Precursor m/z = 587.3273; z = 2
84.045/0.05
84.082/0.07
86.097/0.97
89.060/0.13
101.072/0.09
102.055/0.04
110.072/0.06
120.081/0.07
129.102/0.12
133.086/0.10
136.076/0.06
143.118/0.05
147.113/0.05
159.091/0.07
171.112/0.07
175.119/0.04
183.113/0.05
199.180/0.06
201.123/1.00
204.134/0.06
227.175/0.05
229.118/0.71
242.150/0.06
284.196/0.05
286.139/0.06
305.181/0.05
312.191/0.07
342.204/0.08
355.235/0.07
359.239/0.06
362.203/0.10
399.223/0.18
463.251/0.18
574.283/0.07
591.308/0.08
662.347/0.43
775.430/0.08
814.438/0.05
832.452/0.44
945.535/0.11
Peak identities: 147.113 y1; 204.134 y2; 305.181 y3; 362.203 y4; 463.251 y5; 591.308 y6; 662.347 y7; 775.430 y8; 832.452 y9; 945.535 y10; 229.118 b2; 342.204 b3; 399.223 b4; 129.102 y1-18; 574.283 y6-17; 814.438 y9-18; 201.123 a2; 143.118 int(LG-28); 171.112 int(LG); 199.180 int(LL-28); 227.175 int(LL); 242.150 int(GIA); 284.196 int(LLG); 355.235 int(LGIA); 84.045 immonium Q-17; 84.082 immonium K-17; 86.097 immonium L/I; 101.072 immonium Q
Proposed peptides:
#1 DLLGIAQTGTGK (99%)
Molecular formula: C50H88N14O18 | Monoisotopic mass: 1172.6401 Da | Precursor error: -0.0 ppm | Intensity explained: 87% | Protein's organism: Caulobacter vibrioides | Observed mass: 1172.640 Da | Order taken from the database: D1-L2

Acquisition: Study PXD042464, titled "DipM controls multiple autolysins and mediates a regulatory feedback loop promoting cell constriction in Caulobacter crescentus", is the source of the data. In terms of species, the sample is from Caulobacter vibrioides. Sample details: strain: NA1000 derivative; material: cells; extract: anti-FLAG co-immunoprecipitation after formaldehyde crosslinking. The digesting enzyme was trypsin. Spectra were recorded on Q Exactive Plus using HCD fragmentation.